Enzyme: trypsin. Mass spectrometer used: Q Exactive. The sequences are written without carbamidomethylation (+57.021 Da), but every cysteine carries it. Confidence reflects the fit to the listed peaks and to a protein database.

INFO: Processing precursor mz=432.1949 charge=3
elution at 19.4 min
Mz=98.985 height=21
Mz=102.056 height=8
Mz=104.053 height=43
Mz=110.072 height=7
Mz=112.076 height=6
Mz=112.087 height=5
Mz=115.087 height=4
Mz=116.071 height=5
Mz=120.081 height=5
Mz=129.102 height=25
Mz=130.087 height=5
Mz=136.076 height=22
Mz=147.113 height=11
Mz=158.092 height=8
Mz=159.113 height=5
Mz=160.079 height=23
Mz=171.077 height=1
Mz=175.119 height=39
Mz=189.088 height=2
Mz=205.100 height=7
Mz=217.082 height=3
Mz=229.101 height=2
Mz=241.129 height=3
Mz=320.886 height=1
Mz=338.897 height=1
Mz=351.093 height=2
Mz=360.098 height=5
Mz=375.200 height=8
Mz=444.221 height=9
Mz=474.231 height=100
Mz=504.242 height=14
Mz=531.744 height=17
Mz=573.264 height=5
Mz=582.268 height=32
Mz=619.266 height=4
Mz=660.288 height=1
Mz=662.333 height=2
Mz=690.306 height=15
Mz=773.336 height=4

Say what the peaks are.
175.12 is y1 | 375.20 is y3 | 504.24 is y4 | 619.27 is y5 | 690.31 is y6 | 474.23 is y8++ | 531.74 is y9++ | 582.27 is y10++ | 158.09 is y1-NH3 | 573.26 is y10-H2O++ | 205.10 is a2 | 189.09 is int TD-CO | 217.08 is int TD | 444.22 is int DTRA | 102.06 is Imm-E | 104.05 is Imm-M | 112.09 is Imm-R-NH3

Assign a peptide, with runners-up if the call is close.
MTDTRADEAER
Est. probability: 0.99

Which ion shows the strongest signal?
m/z: 474.231 | Ion: y8++ | Description: the last 8 residues (TRADEAER), charge 2+

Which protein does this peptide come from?
Elongation factor 2 (LOS1, Q9ASR1), residues 56 to 66; number of other genes with the same peptide: 5.

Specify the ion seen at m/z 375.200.
Ion y3 is the peak at m/z 375.200: the last 3 residues (AER), charge 1+.

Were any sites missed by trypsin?
The sequence shows 1: after R5.